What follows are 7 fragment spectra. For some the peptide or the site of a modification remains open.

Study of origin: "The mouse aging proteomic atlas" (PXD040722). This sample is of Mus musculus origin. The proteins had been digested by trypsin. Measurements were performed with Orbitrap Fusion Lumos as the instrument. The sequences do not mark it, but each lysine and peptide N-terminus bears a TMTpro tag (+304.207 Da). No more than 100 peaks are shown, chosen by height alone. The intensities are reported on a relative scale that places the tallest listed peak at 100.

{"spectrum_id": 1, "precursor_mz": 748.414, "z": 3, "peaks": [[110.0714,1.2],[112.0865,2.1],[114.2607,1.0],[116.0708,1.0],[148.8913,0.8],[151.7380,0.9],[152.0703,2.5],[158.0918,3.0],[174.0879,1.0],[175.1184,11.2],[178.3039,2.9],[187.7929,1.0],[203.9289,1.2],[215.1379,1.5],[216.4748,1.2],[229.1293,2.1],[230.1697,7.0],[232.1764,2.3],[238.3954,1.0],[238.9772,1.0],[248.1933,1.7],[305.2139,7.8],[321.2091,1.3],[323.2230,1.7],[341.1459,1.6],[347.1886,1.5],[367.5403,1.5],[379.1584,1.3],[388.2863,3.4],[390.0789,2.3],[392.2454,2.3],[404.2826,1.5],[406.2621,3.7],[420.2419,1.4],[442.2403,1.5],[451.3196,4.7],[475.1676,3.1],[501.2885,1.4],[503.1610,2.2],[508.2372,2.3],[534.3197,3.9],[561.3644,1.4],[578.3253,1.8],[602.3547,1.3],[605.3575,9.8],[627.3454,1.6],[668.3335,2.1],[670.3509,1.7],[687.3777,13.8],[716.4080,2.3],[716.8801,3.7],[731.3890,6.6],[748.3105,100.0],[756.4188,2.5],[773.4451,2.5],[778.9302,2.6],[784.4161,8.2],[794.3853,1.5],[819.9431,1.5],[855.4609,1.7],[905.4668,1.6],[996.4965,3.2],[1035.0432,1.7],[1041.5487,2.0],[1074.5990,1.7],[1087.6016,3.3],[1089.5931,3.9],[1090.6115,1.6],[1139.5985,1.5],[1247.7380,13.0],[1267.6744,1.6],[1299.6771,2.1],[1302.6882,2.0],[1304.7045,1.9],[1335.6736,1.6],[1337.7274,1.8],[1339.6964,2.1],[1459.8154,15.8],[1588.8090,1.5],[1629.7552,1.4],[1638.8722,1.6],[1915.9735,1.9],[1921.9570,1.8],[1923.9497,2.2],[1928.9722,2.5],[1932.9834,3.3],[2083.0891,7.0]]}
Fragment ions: -
Candidate: none found

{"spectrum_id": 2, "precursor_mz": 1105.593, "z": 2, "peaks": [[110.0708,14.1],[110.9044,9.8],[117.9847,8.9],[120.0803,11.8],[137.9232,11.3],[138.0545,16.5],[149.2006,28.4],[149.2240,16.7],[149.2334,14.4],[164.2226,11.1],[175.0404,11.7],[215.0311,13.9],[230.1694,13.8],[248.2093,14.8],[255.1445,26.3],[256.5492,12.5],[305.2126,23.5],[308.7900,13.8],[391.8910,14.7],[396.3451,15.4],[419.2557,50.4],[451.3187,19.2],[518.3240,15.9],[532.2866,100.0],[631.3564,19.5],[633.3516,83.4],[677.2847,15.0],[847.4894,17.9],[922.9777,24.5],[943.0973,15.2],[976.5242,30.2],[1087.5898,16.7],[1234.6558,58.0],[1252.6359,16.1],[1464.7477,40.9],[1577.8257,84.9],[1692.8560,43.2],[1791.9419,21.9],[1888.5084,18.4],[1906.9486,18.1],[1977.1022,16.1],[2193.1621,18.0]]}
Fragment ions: 532.2866 y4, 1577.8257 y13, 633.3516 b3, 1234.6558 y10, 419.2557 b1, 1692.8560 y14, 1464.7477 y12, 976.5242 b6, 255.1445 y2-NH3, 305.2126 intact tag, 1791.9419 y15, 631.3564 y5, 847.4894 b5, 1087.5898 y9, 518.3240 b2, 120.0803 immonium F
Candidate: NVDLTEFQTNLVPYPR - 99%
Share of listed intensity explained: 62%; Bonds covered: 9 of 15

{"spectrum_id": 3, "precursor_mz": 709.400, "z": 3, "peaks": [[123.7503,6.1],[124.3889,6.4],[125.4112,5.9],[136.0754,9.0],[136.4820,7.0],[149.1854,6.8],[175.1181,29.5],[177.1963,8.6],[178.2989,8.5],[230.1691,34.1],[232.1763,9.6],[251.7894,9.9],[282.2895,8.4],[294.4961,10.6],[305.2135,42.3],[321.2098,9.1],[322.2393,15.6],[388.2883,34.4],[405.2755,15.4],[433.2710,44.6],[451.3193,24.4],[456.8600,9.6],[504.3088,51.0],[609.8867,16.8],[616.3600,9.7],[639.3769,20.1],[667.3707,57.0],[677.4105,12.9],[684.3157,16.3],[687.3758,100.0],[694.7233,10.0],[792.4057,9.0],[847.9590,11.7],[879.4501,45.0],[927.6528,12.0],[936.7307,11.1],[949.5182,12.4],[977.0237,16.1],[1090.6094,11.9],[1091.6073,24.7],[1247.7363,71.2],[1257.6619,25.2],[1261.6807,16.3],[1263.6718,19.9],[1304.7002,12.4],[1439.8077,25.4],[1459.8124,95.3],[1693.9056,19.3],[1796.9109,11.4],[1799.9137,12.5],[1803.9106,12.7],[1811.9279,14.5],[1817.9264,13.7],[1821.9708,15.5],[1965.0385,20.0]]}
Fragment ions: 687.3758 y7, 1459.8124 y11, 1247.7363 y9, 667.3707 b3, 504.3088 b2, 879.4501 b5, 433.2710 b1, 305.2135 intact tag, 175.1181 y1, 1439.8077 b7, 639.3769 a3, 1693.9056 y13, 1821.9708 b12-NH3, 405.2755 a1, 136.0754 immonium Y
Candidate: QAYPDQKPGTSGLR - 99%
Share of listed intensity explained: 54%; Bonds covered: 6 of 13

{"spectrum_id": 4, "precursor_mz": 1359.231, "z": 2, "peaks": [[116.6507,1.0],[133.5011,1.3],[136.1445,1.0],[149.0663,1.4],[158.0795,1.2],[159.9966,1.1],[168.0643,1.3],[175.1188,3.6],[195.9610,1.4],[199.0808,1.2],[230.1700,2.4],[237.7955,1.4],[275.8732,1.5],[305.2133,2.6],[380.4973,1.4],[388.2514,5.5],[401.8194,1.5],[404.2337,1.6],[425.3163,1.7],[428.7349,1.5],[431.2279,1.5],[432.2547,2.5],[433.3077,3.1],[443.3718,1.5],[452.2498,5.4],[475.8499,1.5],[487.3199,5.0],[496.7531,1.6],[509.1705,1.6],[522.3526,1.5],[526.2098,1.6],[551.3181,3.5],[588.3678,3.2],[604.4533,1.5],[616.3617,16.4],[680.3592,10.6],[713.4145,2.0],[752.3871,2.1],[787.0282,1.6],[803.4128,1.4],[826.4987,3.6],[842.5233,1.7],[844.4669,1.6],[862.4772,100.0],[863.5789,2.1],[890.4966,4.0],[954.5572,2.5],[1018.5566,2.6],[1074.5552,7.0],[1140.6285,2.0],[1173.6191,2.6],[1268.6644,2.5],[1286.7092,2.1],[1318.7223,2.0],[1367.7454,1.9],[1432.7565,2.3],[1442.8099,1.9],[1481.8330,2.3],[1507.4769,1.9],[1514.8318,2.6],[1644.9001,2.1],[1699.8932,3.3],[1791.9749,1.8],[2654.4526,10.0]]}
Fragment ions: 862.4772 y8, 616.3617 b3-CH4SO, 680.3592 b3, 1074.5552 y10, 452.2498 b1, 487.3199 b2-CH4SO, 890.4966 b5, 175.1188 y1, 826.4987 b5-CH4SO, 551.3181 b2, 1699.8932 y17, 305.2133 intact tag, 1018.5566 b6, 1173.6191 y11, 954.5572 b6-CH4SO, 432.2547 y4, 1286.7092 y12, 1140.6285 b8-CH4SO, 713.4145 b4-CH4SO, 1442.8099 y14, 1367.7454 b11-CH4SO, 1791.9749 b15-CH4SO, 844.4669 y8-H2O, 431.2279 int(PGYL)
Candidate: M[+15.9949]VEPIQGEAGVIVPDPGYLTGVR - 99%
Share of listed intensity explained: 70%; Bonds covered: 12 of 22

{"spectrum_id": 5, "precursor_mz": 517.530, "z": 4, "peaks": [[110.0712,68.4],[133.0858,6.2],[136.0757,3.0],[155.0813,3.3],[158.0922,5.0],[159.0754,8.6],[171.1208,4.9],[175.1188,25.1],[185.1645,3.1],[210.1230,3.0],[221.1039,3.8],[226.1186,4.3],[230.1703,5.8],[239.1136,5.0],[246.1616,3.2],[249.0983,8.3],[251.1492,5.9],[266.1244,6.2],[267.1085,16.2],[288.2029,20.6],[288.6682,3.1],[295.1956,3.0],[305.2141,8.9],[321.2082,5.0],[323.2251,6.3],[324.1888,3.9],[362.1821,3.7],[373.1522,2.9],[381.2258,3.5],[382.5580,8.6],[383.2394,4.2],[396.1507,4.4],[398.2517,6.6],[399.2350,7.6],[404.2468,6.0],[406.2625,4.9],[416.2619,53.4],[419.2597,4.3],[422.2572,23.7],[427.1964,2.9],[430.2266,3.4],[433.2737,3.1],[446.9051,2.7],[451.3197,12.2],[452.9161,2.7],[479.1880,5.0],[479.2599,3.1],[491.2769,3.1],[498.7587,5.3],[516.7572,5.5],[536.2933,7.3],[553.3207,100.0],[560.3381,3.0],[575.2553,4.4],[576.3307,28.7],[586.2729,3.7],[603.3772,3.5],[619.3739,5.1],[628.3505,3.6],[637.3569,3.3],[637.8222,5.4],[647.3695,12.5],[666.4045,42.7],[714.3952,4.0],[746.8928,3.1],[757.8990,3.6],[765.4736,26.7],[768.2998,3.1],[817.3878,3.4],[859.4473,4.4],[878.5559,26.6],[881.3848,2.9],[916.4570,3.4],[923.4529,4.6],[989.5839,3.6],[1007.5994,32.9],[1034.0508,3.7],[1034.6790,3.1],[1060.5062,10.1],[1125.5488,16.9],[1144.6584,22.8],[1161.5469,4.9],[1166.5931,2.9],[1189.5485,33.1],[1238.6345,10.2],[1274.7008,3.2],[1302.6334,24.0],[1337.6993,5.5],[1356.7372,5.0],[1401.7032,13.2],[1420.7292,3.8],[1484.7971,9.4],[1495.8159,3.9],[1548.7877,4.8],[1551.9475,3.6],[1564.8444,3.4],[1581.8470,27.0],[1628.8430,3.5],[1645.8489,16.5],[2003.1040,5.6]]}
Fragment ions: 553.3207 y4, 110.0712 immonium H, 416.2619 y3, 666.4045 y5, 1189.5485 b8, 1007.5994 y8, 576.3307 b3, 765.4736 y6, 878.5559 y7, 175.1188 y1, 1302.6334 b9, 1144.6584 y9, 288.2029 y2, 1125.5488 b8-CH4SO, 267.1085 int(EH), 1401.7032 b10, 647.3695 b4, 1238.6345 b9-CH4SO, 1060.5062 b7, 1484.7971 y13-CH4SO, 305.2141 intact tag, 249.0983 int(EH-H2O), 399.2350 y3-NH3, 536.2933 y4-NH3, 398.2517 y3-H2O, 266.1244 int(HQ), 251.1492 int(LH), 1337.6993 b10-CH4SO, 619.3739 a4, 1356.7372 y11-CH4SO, 158.0922 y1-NH3, 239.1136 int(EH-CO), 1161.5469 a8, 406.2625 b1, 1548.7877 y13, 923.4529 b6, 396.1507 int(EHE), 859.4473 b6-CH4SO, 383.2394 y6(2+), 1420.7292 y11, 586.2729 b8-H2O(2+), 1034.0508 parent(2+), 757.8990 b11(2+), 628.3505 y10-H2O(2+), 989.5839 y8-H2O, 637.3569 y10(2+), 479.2599 int(HELV)
Candidate: TP[+15.9949]GAM[+15.9949]EHELVLHQLR - 25%

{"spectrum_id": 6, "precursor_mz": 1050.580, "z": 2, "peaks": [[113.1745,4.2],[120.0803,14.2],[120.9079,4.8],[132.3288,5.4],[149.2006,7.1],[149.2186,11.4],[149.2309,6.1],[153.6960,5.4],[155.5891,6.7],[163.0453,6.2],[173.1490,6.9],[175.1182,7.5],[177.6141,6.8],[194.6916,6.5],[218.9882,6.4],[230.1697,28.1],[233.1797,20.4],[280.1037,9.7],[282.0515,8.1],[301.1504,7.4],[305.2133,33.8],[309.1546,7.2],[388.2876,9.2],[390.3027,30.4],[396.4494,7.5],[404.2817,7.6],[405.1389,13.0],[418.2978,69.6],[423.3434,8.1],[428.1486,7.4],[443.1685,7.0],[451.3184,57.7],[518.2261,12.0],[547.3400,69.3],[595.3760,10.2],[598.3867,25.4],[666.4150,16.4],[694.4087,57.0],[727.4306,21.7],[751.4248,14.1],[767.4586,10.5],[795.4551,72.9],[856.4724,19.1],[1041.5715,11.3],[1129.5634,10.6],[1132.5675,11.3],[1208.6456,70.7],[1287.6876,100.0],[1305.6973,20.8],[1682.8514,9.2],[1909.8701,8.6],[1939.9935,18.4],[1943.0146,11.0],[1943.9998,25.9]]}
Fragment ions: 1287.6876 y8-H2O, 795.4551 b4, 1208.6456 y7, 418.2978 b1, 547.3400 b2, 451.3184 y1, 694.4087 b3, 305.2133 intact tag, 390.3027 a1, 598.3867 y2, 727.4306 y3, 1305.6973 y8, 856.4724 y4, 666.4150 a3, 120.0803 immonium F, 1041.5715 parent-H2O(2+), 767.4586 a4, 1682.8514 y11
Candidate: IEFTPE[-18.0106]QIEEFK - 85%
Share of listed intensity explained: 67%; Bonds covered: 9 of 11

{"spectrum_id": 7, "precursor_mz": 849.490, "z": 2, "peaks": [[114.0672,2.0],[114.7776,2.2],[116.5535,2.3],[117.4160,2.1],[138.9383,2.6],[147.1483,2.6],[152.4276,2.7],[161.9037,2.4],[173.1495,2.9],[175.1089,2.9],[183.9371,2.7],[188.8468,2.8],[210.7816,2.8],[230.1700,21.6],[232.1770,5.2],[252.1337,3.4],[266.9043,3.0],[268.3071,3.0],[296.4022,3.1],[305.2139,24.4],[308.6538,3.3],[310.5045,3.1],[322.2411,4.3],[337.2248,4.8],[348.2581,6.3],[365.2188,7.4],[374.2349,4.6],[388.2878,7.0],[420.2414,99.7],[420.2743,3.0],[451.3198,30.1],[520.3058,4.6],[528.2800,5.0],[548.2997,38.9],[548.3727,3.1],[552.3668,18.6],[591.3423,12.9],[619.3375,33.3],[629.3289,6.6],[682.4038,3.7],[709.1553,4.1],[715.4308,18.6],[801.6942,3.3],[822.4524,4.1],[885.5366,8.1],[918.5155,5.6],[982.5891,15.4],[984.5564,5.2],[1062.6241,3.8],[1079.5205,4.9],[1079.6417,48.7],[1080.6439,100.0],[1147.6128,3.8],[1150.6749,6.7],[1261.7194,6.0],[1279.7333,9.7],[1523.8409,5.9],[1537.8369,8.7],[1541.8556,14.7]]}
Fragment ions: 420.2414 b1, 1079.6417 y7, 548.2997 b2, 619.3375 b3, 451.3198 y1, 305.2139 intact tag, 715.4308 y3, 552.3668 y2, 982.5891 y6, 591.3423 a3, 885.5366 y5, 365.2188 int(PPGL), 1150.6749 y8, 629.3289 int(PPGLYT), 1261.7194 y9-NH3, 528.2800 int(PPGLY), 520.3058 a2, 1062.6241 y7-NH3, 252.1337 int(PPG)
Candidate: N[+0.9840]QAPPGLYTK - 98%
Share of listed intensity explained: 58%; Bonds covered: 8 of 9